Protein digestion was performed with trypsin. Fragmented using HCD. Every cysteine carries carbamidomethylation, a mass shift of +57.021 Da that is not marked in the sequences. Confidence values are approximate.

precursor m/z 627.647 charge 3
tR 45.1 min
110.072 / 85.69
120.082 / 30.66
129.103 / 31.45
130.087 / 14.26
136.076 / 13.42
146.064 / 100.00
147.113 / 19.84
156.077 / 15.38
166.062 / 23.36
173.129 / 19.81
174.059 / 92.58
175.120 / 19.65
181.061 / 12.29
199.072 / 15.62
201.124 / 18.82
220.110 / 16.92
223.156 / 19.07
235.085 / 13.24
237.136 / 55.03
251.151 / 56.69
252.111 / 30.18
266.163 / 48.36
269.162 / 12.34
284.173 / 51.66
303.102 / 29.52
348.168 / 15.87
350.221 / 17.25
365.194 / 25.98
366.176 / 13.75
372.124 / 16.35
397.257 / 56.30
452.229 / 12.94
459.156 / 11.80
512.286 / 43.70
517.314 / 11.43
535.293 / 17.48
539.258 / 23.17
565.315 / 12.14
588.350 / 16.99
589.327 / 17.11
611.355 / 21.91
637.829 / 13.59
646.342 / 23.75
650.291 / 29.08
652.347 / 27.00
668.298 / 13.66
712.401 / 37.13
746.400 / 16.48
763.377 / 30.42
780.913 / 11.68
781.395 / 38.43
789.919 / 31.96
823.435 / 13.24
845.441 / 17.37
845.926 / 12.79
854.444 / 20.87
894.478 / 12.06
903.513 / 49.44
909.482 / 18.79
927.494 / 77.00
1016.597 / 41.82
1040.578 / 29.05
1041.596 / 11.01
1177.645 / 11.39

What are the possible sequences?
(+42.01)-MESSINHISQTVDIHK
Match confidence: confident

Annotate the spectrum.
146.064 = a1 | 174.059 = b1 | 110.072 = immonium H | 927.494 = y8 | 251.151 = internal HI | 397.257 = y3 | 284.173 = y2 | 266.163 = y2-H2O | 512.286 = y4 | 712.401 = y6 | 789.919 = y14 2+ | 129.103 = y1-H2O | 252.111 = internal NH | 303.102 = b2 | 1040.578 = y9 | 365.194 = internal INH | 646.342 = y11 2+ | 611.355 = y5 | 854.444 = y15 2+ | 147.113 = y1 | 173.129 = internal SI-CO | 223.156 = internal HI-CO | 201.124 = internal SI | 909.482 = y8-H2O | 845.441 = y15-H2O 2+ | 589.327 = y10 2+ | 746.400 = y13 2+ | 372.124 = b3-H2O | 130.087 = y1-NH3 | 366.176 = internal DIH | 637.829 = y11-NH3 2+ | 823.435 = y7-NH3 | 452.229 = internal SINH | 845.926 = y15-NH3 2+ | 459.156 = b4-H2O | 780.913 = y14-H2O 2+ | 1177.645 = y10

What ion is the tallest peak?
What appears at m/z 146.064 is a1, namely the first residue (M), charge 1+, minus CO.

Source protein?
Abl interactor 1 (ABI1, Q8IZP0), residues 86 to 101 (not unique: other genes encoding it, 1).

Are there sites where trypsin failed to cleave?
No missed sites.

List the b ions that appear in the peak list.
b1 and b2.